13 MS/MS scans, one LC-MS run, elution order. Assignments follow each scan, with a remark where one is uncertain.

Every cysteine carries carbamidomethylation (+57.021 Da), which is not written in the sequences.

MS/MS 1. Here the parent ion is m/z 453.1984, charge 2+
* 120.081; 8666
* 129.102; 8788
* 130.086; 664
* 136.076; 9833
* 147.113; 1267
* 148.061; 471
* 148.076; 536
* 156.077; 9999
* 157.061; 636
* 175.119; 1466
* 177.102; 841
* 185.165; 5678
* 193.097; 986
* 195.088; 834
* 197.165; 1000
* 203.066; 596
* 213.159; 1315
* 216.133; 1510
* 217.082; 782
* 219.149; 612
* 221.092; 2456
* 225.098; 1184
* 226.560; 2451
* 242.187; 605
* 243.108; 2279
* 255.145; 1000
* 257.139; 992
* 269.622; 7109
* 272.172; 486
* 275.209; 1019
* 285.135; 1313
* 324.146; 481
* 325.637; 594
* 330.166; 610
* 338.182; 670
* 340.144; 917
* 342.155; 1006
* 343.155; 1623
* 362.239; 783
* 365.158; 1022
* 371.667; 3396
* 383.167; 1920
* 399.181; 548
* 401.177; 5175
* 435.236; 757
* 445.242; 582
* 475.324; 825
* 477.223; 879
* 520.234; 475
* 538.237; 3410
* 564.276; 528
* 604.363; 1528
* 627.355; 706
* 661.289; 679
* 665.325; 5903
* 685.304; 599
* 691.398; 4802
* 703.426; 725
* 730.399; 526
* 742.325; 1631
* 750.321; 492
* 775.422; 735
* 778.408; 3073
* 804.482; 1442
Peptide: YGFHGTSH
P(correct): 99%
Labelled peaks: 120.08 = imm. F; 136.08 = imm. Y; 156.08 = y1; 193.10 = a2; 195.09 = internal-HG; 221.09 = b2; 225.10 = y2-18; 243.11 = y2; 257.14 = internal-FH-28; 269.62 = y5^2; 285.14 = internal-FH; 342.16 = internal-GFH; 343.16 = y6^2; 371.67 = y7^2; 383.17 = y4-18; 401.18 = y4; 538.24 = y5; 685.30 = y6; 742.33 = y7; 750.32 = b7

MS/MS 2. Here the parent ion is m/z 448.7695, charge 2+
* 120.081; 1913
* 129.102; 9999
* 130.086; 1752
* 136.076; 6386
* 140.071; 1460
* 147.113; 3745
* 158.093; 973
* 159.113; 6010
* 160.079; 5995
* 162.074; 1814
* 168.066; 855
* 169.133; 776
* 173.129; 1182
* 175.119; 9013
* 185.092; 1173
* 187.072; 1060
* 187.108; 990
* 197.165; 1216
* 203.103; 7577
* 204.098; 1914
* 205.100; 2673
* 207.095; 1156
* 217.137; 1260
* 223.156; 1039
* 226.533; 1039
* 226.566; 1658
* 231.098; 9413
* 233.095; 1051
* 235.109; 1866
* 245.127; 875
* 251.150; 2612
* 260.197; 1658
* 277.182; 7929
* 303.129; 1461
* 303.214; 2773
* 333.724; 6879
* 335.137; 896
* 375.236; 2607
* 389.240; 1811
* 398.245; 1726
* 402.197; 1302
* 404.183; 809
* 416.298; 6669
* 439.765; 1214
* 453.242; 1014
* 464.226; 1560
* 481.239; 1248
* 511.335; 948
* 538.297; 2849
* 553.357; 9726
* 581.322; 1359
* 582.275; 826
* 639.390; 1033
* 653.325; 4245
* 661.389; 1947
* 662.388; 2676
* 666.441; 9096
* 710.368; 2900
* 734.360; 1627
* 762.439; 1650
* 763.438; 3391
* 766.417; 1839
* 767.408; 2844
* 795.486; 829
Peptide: TELHLKR
P(correct): 99%
Labelled peaks: 158.09 = y1-17; 175.12 = y1; 203.10 = a2; 223.16 = internal-LH-28; 231.10 = b2; 251.15 = internal-LH; 277.18 = y4^2; 303.21 = y2; 333.72 = y5^2; 389.24 = y6-18^2; 398.25 = y6^2; 416.30 = y3; 439.77 = parent-18^2; 481.24 = b4; 553.36 = y4; 666.44 = y5; 795.49 = y6

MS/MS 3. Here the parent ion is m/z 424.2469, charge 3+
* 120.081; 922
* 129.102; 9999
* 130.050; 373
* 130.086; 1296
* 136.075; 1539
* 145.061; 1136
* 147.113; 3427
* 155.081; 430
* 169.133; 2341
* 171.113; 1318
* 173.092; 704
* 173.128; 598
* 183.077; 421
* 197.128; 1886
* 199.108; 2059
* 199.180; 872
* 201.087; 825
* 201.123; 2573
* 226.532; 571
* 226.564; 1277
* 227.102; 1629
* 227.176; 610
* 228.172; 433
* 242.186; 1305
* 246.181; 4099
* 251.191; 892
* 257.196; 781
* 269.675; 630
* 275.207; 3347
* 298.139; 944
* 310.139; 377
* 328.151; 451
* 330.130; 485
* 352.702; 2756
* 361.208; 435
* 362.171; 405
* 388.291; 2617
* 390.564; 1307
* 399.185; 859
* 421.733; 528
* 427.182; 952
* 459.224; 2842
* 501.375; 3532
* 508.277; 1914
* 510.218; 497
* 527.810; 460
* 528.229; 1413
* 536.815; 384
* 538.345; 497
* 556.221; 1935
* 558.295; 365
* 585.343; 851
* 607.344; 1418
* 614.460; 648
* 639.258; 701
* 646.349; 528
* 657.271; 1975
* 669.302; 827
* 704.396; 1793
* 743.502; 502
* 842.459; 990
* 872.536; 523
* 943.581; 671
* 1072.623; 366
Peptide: TPEAEEILIKK
P(correct): 99%
Labelled peaks: 129.10 = y1-18; 130.09 = y1-17; 147.11 = y1; 171.11 = a2; 199.11 = b2; 251.19 = y4^2; 257.20 = y2-18; 275.21 = y2; 298.14 = internal-PEA; 310.14 = b3-18; 328.15 = b3; 330.13 = internal-EAE; 388.29 = y3; 390.56 = y10^3; 399.19 = b4; 427.18 = internal-PEAE; 501.38 = y4; 510.22 = b5-18; 527.81 = y9-18^2; 528.23 = b5; 536.82 = y9^2; 556.22 = internal-PEAEE; 585.34 = y10^2; 614.46 = y5; 639.26 = b6-18; 657.27 = b6; 743.50 = y6; 872.54 = y7; 943.58 = y8; 1072.62 = y9

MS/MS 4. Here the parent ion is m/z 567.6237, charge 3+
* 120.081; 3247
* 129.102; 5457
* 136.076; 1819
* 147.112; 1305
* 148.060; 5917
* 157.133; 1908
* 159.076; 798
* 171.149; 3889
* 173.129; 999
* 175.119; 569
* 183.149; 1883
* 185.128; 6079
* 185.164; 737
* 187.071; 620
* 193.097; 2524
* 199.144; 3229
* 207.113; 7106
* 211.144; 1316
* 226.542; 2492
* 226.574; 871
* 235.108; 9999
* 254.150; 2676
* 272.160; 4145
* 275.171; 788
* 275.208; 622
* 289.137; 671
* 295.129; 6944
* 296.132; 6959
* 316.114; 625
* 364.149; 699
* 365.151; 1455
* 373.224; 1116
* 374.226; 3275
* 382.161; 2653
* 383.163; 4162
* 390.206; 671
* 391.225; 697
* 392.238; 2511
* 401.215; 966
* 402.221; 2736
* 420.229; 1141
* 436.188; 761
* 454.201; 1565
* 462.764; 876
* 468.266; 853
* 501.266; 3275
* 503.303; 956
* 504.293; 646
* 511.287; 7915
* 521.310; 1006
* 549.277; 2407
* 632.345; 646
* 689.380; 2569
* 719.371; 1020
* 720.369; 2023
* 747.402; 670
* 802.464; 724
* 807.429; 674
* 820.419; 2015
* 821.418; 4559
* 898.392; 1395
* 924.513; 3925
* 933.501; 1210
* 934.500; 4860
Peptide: GYDKTFGELGEEVKK picked at isotope +1
P(correct): 65%
Labelled peaks: 120.08 = imm. F; 129.10 = y1-18; 136.08 = imm. Y; 147.11 = y1; 193.10 = a2; 275.21 = y2; 689.38 = y6; 802.46 = y7; 898.39 = b8

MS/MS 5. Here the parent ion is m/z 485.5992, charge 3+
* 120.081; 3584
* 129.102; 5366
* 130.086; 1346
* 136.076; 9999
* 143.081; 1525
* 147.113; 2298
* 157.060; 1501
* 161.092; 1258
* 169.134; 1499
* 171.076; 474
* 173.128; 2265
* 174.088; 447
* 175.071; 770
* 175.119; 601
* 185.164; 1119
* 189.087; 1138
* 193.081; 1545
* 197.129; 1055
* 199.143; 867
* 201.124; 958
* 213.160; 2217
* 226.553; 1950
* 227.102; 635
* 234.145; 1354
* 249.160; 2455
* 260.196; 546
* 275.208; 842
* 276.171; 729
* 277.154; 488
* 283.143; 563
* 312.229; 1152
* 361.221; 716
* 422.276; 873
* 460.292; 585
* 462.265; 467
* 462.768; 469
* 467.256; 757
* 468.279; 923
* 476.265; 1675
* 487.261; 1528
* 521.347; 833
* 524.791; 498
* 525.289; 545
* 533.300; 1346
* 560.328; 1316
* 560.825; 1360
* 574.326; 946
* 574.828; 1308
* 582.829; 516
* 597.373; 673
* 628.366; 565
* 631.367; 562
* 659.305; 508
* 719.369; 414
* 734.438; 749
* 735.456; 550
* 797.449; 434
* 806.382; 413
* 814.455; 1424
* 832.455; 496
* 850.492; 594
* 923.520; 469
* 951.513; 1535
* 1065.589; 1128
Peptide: STTVSMIHHLISK picked at isotope +1
P(correct): 99%
Labelled peaks: 129.10 = y1-18; 130.09 = y1-17; 147.11 = y1; 161.09 = a2; 171.08 = b2-18; 189.09 = b2; 234.15 = y2; 524.79 = y9-17^2; 525.29 = y9-17^2 iso1; 533.30 = y9^2; 574.33 = y10-17^2; 574.83 = y10-17^2 iso1; 582.83 = y10^2; 597.37 = y5; 734.44 = y6; 1065.59 = y9

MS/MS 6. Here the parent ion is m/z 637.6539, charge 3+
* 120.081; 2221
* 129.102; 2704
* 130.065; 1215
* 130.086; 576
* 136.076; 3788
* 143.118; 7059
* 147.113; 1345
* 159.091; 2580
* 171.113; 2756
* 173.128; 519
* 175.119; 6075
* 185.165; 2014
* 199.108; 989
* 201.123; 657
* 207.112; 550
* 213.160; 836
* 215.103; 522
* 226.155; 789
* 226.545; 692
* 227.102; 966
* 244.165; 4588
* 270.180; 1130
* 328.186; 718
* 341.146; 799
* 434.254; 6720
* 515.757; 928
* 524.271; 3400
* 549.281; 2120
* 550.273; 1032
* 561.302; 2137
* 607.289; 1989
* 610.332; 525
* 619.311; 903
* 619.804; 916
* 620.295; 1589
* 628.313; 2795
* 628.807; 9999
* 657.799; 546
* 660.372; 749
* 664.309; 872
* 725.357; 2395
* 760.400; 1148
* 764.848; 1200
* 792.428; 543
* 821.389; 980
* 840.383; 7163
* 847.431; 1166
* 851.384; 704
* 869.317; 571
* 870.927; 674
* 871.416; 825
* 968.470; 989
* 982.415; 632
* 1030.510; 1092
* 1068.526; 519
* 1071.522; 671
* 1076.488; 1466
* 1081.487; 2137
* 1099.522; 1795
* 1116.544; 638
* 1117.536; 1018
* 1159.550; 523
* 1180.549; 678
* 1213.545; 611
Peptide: GIVIDVTHGDEDVPGYPK
P(correct): 99%
Labelled peaks: 129.10 = y1-18; 130.09 = y1-17; 136.08 = imm. Y; 143.12 = a2; 147.11 = y1; 171.11 = b2; 226.16 = y2-18; 244.17 = y2; 270.18 = b3; 328.19 = internal-VID; 561.30 = y5; 657.80 = y12^2; 660.37 = y6; 764.85 = y14^2; 821.39 = y15^2; 870.93 = y16^2; 1076.49 = y10; 1213.55 = y11

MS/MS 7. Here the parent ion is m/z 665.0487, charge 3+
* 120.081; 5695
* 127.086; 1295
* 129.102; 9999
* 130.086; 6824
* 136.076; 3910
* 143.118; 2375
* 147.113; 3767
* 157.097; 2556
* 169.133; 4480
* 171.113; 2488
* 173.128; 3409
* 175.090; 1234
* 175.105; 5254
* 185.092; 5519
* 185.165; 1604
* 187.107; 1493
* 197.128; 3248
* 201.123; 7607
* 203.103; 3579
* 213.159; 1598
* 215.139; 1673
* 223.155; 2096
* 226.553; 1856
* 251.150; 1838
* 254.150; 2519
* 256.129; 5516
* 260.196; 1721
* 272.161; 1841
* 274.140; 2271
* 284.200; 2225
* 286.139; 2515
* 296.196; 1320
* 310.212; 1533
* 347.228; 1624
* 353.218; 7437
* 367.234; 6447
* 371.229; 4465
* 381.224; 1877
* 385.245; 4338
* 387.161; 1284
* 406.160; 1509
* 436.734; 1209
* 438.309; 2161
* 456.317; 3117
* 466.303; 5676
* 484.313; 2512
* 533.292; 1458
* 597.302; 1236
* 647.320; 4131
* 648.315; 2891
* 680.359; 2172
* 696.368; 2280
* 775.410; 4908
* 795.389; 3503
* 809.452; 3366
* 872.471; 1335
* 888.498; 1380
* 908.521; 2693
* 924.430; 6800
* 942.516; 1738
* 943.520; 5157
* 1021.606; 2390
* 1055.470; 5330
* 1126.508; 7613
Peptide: RDDFLKPVLVIVESPHK picked at isotope +1
P(correct): 99%
Labelled peaks: 120.08 = imm. F; 129.10 = y1-18; 130.09 = y1-17; 147.11 = y1; 310.21 = internal-PVL; 381.22 = y3; 387.16 = b3; 436.73 = b7^2; 438.31 = internal-LKPV; 597.30 = y5; 647.32 = b5; 696.37 = y6; 775.41 = b6; 809.45 = y7; 872.47 = b7; 908.52 = y8; 1021.61 = y9

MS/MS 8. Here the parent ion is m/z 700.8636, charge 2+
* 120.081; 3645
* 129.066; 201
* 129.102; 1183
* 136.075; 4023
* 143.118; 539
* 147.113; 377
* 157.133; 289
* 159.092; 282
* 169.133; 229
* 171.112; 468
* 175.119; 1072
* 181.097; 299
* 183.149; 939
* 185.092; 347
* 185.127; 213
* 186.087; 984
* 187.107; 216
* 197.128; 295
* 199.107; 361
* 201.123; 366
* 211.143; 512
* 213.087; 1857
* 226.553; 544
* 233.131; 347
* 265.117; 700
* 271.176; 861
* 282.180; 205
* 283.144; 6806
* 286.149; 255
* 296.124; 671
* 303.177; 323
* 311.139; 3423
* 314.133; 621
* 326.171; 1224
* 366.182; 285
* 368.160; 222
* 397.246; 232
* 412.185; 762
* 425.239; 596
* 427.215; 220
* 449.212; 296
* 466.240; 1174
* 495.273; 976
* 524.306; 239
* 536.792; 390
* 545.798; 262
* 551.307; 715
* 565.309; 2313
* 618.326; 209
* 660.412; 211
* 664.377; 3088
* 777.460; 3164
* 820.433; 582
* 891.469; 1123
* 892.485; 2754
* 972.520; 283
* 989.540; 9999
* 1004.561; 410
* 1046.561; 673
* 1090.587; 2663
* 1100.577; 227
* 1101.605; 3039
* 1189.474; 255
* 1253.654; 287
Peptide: FYTPDIVVYQR
P(correct): 99%
Labelled peaks: 120.08 = imm. F; 136.08 = imm. Y; 171.11 = internal-TP-28; 175.12 = y1; 181.10 = internal-TP-18; 185.09 = internal-PD-28; 199.11 = internal-TP; 213.09 = internal-PD; 265.12 = internal-YT; 283.14 = a2; 286.15 = y2-17; 296.12 = internal-TPD-18; 303.18 = y2; 311.14 = b2; 314.13 = internal-TPD; 326.17 = internal-PDI; 412.19 = b3; 425.24 = internal-PDIV; 427.22 = internal-TPDI; 449.21 = y3-17; 466.24 = y3; 495.27 = y8^2; 524.31 = internal-PDIVV; 536.79 = y9-18^2; 545.80 = y9^2; 565.31 = y4; 618.33 = y10-18^2; 664.38 = y5; 777.46 = y6; 892.49 = y7; 972.52 = y8-17; 989.54 = y8; 1090.59 = y9; 1253.65 = y10

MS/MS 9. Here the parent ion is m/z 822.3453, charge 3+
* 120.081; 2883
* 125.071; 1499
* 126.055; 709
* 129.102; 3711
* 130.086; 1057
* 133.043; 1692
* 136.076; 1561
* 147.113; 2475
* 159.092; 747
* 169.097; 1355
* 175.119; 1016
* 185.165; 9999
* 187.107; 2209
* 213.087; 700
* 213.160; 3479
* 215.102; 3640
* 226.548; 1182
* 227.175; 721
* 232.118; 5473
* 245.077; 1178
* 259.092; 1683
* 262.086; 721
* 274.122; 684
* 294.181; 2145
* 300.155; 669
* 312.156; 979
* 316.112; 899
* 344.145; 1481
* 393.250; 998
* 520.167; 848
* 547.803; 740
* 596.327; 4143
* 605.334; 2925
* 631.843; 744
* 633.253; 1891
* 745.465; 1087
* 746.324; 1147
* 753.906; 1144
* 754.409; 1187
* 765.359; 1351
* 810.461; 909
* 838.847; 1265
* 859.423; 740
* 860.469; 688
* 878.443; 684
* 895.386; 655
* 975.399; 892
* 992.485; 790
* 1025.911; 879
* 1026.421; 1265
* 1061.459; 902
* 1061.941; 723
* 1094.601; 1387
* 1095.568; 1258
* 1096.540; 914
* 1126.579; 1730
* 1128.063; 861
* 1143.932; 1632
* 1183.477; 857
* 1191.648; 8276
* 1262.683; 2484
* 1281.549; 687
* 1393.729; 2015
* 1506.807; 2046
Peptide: VDEATCIGCGVCENLCPDVFK with a sodium ion in place of a proton (+21.982 Da); the site is not settled
P(correct): 90%
Labelled peaks: 120.08 = imm. F; 129.10 = y1-18; 130.09 = y1-17; 133.04 = imm. C(cam); 147.11 = y1; 187.11 = a2; 215.10 = b2; 294.18 = y2; 312.16 = internal-PDV; 316.11 = internal-DEA; 344.15 = b3; 393.25 = y3; 605.33 = y5; 765.36 = y6; 838.85 = y14^2; 878.44 = y7; 895.39 = y15^2; 975.40 = y16^2; 992.49 = y8; 1183.48 = y20^2

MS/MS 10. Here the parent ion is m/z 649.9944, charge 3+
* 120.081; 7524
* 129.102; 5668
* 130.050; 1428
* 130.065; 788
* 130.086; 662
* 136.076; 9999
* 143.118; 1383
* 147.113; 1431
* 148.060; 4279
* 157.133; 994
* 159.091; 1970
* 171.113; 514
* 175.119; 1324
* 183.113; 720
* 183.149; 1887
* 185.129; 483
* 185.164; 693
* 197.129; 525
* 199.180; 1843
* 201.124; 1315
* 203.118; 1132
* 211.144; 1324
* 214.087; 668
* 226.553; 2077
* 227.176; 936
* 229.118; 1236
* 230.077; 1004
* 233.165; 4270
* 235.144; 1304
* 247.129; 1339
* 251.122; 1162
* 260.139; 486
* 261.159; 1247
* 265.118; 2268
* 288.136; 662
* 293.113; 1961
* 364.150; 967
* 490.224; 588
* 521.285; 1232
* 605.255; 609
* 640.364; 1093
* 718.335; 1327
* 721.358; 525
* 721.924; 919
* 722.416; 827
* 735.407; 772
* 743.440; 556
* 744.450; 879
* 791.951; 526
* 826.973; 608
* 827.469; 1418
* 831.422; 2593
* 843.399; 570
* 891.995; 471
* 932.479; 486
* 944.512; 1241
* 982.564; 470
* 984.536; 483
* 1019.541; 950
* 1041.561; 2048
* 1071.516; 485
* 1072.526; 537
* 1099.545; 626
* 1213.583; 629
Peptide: LFDNLDEVKHYVVEVE
P(correct): 75%
Labelled peaks: 120.08 = imm. F; 130.05 = y1-18; 136.08 = imm. Y; 148.06 = y1; 229.12 = y2-18; 233.17 = a2; 247.13 = y2; 261.16 = b2; 490.22 = b4; 718.34 = b6; 721.36 = y12-17^2

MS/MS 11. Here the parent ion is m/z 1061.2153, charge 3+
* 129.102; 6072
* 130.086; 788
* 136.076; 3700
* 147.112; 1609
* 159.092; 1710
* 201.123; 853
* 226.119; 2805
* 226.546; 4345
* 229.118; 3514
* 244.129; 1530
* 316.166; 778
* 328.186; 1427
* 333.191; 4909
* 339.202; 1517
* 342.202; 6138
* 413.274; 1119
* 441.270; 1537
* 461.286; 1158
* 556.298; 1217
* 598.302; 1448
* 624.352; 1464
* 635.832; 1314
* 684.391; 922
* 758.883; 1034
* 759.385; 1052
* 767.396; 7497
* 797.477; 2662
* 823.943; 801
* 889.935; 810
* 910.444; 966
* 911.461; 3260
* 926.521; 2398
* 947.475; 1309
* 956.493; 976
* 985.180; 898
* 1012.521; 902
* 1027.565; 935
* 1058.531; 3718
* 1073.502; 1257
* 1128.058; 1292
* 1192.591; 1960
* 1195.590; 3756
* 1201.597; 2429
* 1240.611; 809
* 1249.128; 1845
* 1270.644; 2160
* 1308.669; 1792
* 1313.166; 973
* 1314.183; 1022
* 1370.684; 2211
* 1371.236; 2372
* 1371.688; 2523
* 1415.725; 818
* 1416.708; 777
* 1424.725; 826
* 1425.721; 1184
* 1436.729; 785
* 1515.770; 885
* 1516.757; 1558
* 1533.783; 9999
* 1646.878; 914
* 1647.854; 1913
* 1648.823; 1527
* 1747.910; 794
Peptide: LDLVDKLETNEYTLPQLHFGTEYKWK picked at isotope +1
P(correct): 99%
Labelled peaks: 129.10 = y1-18; 130.09 = y1-17; 136.08 = imm. Y; 147.11 = y1; 159.09 = imm. W; 201.12 = a2; 226.12 = internal-PQ; 229.12 = b2; 244.13 = internal-DK; 316.17 = y2-17; 328.19 = internal-DLV; 333.19 = y2; 339.20 = internal-LPQ; 342.20 = b3; 413.27 = a4; 441.27 = b4; 461.29 = y3; 556.30 = b5; 598.30 = y9^2; 624.35 = y4; 635.83 = b11^2; 684.39 = b6; 758.88 = b13-18^2; 759.39 = b13-18^2 iso1; 767.40 = y12^2; 797.48 = b7; 823.94 = y13^2; 911.46 = y7; 926.52 = b8; 947.48 = y15-17^2; 1027.57 = b9; 1058.53 = y8; 1128.06 = y18^2; 1192.59 = y19^2; 1195.59 = y9; 1240.61 = y20-17^2; 1249.13 = y20^2; 1270.64 = b11; 1308.67 = y10; 1313.17 = y21^2; 1370.68 = y22^2; 1424.73 = b24^2; 1436.73 = y11; 1515.77 = y12-18; 1516.76 = b13-18; 1533.78 = y12; 1646.88 = y13; 1647.85 = b14; 1747.91 = y14

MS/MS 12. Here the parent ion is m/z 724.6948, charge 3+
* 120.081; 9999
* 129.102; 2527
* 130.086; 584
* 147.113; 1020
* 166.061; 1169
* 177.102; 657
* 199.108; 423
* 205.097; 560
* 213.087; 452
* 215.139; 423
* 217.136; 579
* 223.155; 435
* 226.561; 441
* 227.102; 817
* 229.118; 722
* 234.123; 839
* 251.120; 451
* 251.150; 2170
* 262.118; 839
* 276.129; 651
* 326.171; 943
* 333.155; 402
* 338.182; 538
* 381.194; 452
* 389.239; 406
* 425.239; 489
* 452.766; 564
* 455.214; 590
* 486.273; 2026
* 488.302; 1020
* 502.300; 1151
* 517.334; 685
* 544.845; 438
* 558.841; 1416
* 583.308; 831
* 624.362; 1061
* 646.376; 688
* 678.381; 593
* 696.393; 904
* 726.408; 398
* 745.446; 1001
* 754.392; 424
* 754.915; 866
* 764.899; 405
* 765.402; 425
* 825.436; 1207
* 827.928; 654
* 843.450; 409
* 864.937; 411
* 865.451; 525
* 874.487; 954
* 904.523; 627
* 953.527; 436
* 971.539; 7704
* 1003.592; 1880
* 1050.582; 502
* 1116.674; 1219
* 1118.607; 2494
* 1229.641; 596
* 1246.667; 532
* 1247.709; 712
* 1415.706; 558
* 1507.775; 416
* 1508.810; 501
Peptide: GGLDTAEIDSYSAKVEEFLK
P(correct): 90%
Labelled peaks: 120.08 = imm. F; 129.10 = y1-18; 130.09 = y1-17; 147.11 = y1; 764.90 = y13^2; 765.40 = y13^2 iso1; 864.94 = y15^2; 1050.58 = y9; 1415.71 = y12

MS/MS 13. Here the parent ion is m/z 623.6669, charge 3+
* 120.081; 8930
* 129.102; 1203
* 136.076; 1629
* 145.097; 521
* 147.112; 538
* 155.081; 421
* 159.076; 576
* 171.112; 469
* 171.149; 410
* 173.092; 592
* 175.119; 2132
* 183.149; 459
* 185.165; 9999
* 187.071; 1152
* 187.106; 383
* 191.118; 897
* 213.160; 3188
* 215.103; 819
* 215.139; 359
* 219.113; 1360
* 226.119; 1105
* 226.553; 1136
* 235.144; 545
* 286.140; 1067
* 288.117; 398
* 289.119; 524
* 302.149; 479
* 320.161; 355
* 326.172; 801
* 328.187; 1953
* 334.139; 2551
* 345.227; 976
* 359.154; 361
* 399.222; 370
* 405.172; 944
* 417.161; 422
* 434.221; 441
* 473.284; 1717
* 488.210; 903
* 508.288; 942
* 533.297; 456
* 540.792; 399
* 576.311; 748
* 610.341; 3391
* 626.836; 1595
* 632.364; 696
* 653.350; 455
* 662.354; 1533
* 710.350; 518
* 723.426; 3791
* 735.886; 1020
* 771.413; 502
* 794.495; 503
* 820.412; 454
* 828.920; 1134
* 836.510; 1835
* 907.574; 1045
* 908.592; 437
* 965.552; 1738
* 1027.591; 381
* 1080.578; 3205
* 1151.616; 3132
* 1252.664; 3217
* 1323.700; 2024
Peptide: IVDAFATADEILHQAVR
P(correct): 99%
Labelled peaks: 120.08 = imm. F; 145.10 = internal-AT-28; 155.08 = internal-AT-18; 159.08 = internal-DA-28; 171.11 = internal-AV; 173.09 = internal-AT; 175.12 = y1; 185.17 = a2; 187.07 = internal-DA; 187.11 = internal-VD-28; 191.12 = internal-AF-28; 213.16 = b2; 215.10 = internal-VD; 219.11 = internal-AF; 286.14 = internal-VDA; 288.12 = internal-TAD; 302.15 = internal-FAT-18; 320.16 = internal-FAT; 328.19 = b3; 334.14 = internal-DAF; 345.23 = y3; 359.15 = internal-ATAD; 399.22 = b4; 417.16 = internal-TADE; 473.28 = y4; 540.79 = y9^2; 576.31 = y10^2; 610.34 = y5; 626.84 = y11^2; 653.35 = y12-18^2; 662.35 = y12^2; 723.43 = y6; 735.89 = y13^2; 771.41 = y14^2; 820.41 = y15-17^2; 828.92 = y15^2; 836.51 = y7; 965.55 = y8; 1080.58 = y9; 1151.62 = y10; 1252.66 = y11; 1323.70 = y12

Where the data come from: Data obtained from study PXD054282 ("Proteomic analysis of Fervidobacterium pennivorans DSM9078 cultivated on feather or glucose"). This sample is of Fervidobacterium pennivorans DSM 9078 origin. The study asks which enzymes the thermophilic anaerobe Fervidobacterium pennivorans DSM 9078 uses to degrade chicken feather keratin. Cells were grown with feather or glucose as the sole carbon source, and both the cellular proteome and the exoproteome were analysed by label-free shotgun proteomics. Proteolysis: trypsin. Acquisition was done on Orbitrap Exploris 480.